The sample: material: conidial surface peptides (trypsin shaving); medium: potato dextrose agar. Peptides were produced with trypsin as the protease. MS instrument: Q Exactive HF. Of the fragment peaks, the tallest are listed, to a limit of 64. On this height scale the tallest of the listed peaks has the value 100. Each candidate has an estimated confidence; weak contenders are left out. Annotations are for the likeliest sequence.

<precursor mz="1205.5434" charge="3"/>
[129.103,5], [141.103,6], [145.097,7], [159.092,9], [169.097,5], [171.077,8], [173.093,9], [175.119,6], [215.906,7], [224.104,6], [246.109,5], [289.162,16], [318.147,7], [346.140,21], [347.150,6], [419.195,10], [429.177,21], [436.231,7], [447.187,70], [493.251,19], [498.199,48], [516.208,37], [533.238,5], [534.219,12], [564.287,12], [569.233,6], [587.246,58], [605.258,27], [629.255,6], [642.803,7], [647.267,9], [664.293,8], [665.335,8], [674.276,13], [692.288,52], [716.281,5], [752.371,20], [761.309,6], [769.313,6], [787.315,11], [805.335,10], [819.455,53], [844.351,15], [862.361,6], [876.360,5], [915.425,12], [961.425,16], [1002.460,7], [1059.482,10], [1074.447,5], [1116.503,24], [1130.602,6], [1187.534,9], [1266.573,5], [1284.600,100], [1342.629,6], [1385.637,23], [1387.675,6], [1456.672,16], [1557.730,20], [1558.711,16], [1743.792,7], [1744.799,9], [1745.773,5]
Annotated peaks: y(1) +R 175.119; y(3) +GG 289.162; y(4) +F 436.231; y(5) +G 493.251; y(6) +A 564.287; y(7) +T 665.335; y(8) +S 752.371; y(9) +Y 915.425; y(10) +S 1002.460; y(11) +G 1059.482; y(12) +G 1116.503; y(13) +A 1187.534; y(14) +P 1284.600; y(14)++ 642.803; y(15) +T 1385.637; y(16) +A 1456.672; y(17) +T 1557.730; y(18) +W 1743.792; y(14)-H2O 1266.573; b(3)-NH3 346.140; b(4)-NH3 447.187; b(5)-H2O 533.238; b(5)-NH3 534.219; b(6)-NH3 605.258; b(7)-NH3 692.288; internal-AP-CO 141.103; internal-AT-CO 145.097; internal-AP 169.097; internal-AT 173.093; internal-SAS 246.109; immonium W 159.092; y(18) 13C 1744.799
Interpretation: QYATSASSTVAPSSSSGGSSAWTATPAGGSYSTAGFGGR
Assignment confidence: very likely
Modified residues: none | Molecular formula: C152H228N44O59 | Calculated monoisotopic mass: 3613.6193 Da | Explained intensity: 57% | Bond coverage: 17 of 38 | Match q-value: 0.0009 | Protein match: Allergen, putative (AFUA_3G02940, Q4WF99) | Precursor neutral mass: 3613.608 Da | Order taken from the database: Q1-A21